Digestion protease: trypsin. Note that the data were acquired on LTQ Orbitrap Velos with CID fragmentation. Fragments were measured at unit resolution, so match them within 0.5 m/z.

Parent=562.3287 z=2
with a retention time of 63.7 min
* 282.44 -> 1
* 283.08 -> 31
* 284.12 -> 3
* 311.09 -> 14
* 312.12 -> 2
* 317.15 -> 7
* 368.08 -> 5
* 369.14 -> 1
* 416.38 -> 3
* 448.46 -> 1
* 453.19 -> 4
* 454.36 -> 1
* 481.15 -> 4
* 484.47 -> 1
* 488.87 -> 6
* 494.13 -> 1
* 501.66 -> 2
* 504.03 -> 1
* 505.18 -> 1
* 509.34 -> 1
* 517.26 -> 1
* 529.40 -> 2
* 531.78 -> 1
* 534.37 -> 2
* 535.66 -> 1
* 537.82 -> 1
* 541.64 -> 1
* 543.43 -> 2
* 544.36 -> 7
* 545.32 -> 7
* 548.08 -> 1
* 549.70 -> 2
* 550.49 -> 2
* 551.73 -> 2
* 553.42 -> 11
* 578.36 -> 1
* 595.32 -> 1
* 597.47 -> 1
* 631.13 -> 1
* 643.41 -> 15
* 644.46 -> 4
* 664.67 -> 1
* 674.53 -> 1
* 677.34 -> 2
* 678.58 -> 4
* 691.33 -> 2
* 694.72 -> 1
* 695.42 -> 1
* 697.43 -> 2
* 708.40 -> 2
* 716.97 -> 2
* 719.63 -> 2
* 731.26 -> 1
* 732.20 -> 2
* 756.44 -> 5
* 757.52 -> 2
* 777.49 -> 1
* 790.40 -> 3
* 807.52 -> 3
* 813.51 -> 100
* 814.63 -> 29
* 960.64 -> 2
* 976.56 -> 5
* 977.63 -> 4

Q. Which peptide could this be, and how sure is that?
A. FYGLNLVGLK - 99%

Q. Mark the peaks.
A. 283.08 a2, 311.09 b2, 317.15 y3, 368.08 b3, 369.14 b3 iso1, 416.38 y4, 453.19 a4, 481.15 b4, 488.87 y9^2, 529.40 y5, 553.42 parent-H2O^2, 643.41 y6, 644.46 y6 iso1, 691.33 b6-NH3, 756.44 y7, 757.52 y7 iso1, 790.40 b7-NH3, 807.52 b7, 813.51 y8, 814.63 y8 iso1, 976.56 y9